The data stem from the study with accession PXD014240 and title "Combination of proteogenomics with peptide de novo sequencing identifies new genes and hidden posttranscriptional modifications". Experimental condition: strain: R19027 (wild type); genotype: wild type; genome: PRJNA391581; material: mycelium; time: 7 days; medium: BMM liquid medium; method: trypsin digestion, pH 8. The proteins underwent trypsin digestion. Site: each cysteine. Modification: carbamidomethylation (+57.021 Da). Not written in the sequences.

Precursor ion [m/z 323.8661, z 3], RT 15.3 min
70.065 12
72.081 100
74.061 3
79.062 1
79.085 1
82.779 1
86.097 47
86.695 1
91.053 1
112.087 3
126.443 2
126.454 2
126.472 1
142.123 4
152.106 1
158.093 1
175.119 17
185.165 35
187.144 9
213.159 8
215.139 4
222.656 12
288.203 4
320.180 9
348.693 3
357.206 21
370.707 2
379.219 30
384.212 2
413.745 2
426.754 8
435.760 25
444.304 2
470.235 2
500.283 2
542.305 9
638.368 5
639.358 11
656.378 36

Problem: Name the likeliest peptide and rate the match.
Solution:
#1 VLTPDRIR 99%

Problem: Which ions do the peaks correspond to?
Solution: imm(P) at 70.065; imm(V) at 72.081; imm(T) at 74.061; imm(L/I) at 86.097; imm(R-NH3) at 112.087; y_1-NH3 at 158.093; y_1 at 175.119; a_2 at 185.165; internal LT-CO at 187.144; b_2 at 213.159; internal LT at 215.139; y_3(2+) at 222.656; y_2 at 288.203; y_5-NH3(2+) at 320.180; y_6-NH3(2+) at 370.707; y_6(2+) at 379.219; y_7-H2O(2+) at 426.754; y_7(2+) at 435.760; y_3 at 444.304; internal TPDR at 470.235; y_4-NH3 at 542.305; y_5-H2O at 638.368; y_5-NH3 at 639.358; y_5 at 656.378